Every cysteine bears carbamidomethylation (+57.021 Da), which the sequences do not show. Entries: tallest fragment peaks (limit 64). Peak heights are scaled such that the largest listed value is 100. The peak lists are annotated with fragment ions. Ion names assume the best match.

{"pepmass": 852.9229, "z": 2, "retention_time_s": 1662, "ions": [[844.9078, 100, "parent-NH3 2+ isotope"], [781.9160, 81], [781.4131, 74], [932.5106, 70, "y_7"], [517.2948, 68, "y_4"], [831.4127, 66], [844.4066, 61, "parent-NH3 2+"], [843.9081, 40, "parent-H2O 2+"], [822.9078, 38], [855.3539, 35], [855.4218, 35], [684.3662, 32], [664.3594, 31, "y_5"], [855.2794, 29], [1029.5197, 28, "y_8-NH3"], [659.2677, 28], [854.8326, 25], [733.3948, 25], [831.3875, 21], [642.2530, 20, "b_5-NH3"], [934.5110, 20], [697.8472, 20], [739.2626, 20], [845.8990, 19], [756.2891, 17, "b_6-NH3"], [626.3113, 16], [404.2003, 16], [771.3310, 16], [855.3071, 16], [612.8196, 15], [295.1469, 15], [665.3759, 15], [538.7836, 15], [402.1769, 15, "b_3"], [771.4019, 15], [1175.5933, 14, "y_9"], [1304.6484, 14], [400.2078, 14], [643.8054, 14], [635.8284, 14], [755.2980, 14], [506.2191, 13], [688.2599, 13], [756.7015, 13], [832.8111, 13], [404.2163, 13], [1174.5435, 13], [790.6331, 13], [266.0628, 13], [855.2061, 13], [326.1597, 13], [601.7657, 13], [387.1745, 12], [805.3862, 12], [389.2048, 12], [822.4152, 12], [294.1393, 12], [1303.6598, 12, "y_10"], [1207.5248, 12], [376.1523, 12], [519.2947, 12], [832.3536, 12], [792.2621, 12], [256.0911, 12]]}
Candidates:
#1 QCLQENPK[+43.0058]FLQEK (probable)
Calculated monoisotopic mass: 1703.8301 Da; Error: +0.7 ppm; Matched intensity: 31%; Stretches of unproven order: Q1-L3, E5-N6, P7-K8, L10-K13

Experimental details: The sample: organism: Macaca fascicularis; material: sperm. Protein digestion was performed with trypsin. Spectra were acquired on timsTOF Pro.